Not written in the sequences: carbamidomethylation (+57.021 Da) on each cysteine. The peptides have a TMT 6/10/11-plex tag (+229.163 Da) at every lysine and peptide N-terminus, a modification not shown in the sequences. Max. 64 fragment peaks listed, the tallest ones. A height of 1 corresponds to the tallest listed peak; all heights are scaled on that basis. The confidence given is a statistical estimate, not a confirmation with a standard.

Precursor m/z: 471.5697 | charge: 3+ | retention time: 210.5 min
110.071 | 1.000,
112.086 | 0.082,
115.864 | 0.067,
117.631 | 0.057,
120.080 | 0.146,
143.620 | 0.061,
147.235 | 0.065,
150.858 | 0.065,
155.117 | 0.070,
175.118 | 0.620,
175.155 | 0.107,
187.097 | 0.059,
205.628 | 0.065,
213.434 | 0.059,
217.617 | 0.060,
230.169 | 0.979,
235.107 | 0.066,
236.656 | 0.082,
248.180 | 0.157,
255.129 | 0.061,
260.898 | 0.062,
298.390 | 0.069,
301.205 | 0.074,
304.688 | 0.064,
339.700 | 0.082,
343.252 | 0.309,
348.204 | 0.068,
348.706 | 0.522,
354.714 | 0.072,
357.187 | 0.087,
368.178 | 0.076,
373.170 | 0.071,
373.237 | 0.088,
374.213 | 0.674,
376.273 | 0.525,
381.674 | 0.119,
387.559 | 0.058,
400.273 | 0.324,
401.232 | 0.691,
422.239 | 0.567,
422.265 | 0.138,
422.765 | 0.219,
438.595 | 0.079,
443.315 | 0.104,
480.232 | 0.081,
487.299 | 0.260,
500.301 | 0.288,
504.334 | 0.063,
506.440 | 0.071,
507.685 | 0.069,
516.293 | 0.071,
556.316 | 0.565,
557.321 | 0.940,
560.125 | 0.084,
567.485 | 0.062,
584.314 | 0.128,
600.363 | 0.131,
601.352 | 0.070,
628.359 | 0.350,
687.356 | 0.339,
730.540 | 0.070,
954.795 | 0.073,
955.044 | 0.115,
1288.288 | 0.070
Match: GGGVGAMS[Phospho]IAQR
Est. probability: 0.99
PTMs: phosphorylation on S8; Chemical formula: C52[13C]4H99N17[15N]O20PS; Calculated monoisotopic mass: 1411.6846 Da; Explained intensity: 47%; Protein: Dynein regulatory complex subunit 7 (CHLRE_14g612700v5, A0A2K3CXC4); Stretches of unproven order: G1-G3, M7-S8, A10-Q11
Peak annotations: 175.118 y1, 374.213 y3, 487.299 y4, 401.232 b3, 500.301 b4, 557.321 b5, 628.359 b6, 357.187 y3-NH3, 556.316 y5-H3PO4, 687.356 y6-H3PO4, 373.237 a3, 600.363 a6, 112.086 R-NH3 immonium, 230.169 tag ion

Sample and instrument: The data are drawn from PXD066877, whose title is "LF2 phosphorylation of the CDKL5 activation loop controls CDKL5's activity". The sample derives from Chlamydomonas reinhardtii. Sample conditions: method: TMT 6-plex, Q Exactive Plus. The peptides result from digestion with trypsin. The technique used to fragment the peptides was HCD.